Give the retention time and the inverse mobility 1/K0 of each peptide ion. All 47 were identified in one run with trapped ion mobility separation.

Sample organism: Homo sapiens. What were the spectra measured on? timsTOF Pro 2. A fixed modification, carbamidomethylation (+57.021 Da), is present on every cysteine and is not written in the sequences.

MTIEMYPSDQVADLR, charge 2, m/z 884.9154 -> 1/K0 1.104, RT 75.3 min
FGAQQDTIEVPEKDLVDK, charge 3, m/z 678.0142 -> 1/K0 0.902, RT 62.8 min
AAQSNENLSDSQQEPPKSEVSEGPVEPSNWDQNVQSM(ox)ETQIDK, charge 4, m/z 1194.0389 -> 1/K0 1.047, RT 64.6 min
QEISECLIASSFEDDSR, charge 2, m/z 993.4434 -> 1/K0 1.157, RT 74.4 min
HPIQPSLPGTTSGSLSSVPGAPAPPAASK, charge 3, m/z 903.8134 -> 1/K0 1.068, RT 66.1 min
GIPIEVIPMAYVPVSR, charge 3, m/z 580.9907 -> 1/K0 0.911, RT 95.4 min
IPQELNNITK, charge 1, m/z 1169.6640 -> 1/K0 1.422, RT 52.0 min
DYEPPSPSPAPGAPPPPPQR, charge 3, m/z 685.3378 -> 1/K0 1.025, RT 55.3 min
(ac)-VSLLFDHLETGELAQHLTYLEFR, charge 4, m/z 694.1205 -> 1/K0 0.955, RT 82.2 min
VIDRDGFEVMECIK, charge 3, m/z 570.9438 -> 1/K0 0.879, RT 65.6 min
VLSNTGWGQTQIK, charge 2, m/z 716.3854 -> 1/K0 1.036, RT 54.6 min
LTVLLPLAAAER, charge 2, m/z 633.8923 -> 1/K0 0.938, RT 83.7 min
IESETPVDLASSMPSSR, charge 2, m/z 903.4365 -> 1/K0 1.119, RT 65.0 min
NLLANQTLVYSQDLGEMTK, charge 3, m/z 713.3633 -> 1/K0 0.979, RT 82.0 min
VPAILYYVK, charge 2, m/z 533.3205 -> 1/K0 0.896, RT 73.2 min
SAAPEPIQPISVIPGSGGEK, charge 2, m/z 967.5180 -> 1/K0 1.148, RT 72.4 min
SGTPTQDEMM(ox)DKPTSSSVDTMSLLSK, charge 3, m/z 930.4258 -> 1/K0 1.039, RT 62.9 min
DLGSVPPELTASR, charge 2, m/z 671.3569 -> 1/K0 0.977, RT 63.7 min
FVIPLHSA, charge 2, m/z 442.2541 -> 1/K0 0.826, RT 64.5 min
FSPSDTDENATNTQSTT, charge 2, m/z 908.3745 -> 1/K0 1.104, RT 44.3 min
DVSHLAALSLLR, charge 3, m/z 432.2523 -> 1/K0 0.782, RT 77.2 min
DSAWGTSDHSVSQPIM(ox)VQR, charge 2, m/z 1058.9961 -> 1/K0 1.202, RT 55.6 min
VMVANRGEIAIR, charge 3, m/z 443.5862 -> 1/K0 0.809, RT 45.7 min
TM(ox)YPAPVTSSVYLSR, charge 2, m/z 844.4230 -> 1/K0 1.114, RT 63.4 min
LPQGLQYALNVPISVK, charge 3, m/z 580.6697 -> 1/K0 0.889, RT 86.6 min
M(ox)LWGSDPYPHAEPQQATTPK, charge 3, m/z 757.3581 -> 1/K0 1.008, RT 56.4 min
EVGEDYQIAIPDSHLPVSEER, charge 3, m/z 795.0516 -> 1/K0 0.947, RT 72.2 min
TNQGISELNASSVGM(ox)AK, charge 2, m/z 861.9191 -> 1/K0 1.109, RT 51.3 min
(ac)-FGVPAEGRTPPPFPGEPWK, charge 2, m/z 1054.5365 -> 1/K0 1.213, RT 74.0 min
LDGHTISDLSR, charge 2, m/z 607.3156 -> 1/K0 0.943, RT 44.4 min
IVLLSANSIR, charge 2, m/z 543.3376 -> 1/K0 0.907, RT 63.9 min
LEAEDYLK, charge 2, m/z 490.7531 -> 1/K0 0.884, RT 53.8 min
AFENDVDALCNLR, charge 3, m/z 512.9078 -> 1/K0 0.835, RT 70.5 min
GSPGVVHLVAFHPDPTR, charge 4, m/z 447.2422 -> 1/K0 0.835, RT 58.4 min
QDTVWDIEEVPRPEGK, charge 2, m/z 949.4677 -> 1/K0 1.138, RT 67.0 min
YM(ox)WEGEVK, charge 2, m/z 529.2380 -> 1/K0 0.888, RT 45.9 min
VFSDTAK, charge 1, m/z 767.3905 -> 1/K0 1.129, RT 62.0 min
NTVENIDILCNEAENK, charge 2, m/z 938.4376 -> 1/K0 1.132, RT 66.0 min
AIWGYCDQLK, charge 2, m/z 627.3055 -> 1/K0 0.957, RT 62.4 min
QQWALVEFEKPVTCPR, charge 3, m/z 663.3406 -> 1/K0 0.972, RT 72.1 min
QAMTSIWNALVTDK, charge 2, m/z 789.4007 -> 1/K0 1.055, RT 86.1 min
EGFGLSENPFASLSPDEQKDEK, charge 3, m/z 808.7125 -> 1/K0 0.970, RT 80.0 min
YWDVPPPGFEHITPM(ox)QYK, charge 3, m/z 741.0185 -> 1/K0 0.904, RT 75.0 min
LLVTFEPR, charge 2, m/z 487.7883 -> 1/K0 0.873, RT 63.8 min
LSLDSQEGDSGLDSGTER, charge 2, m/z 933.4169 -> 1/K0 1.124, RT 54.4 min
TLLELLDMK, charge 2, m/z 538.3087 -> 1/K0 0.893, RT 88.2 min
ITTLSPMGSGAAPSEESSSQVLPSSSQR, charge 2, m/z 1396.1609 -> 1/K0 1.353, RT 66.0 min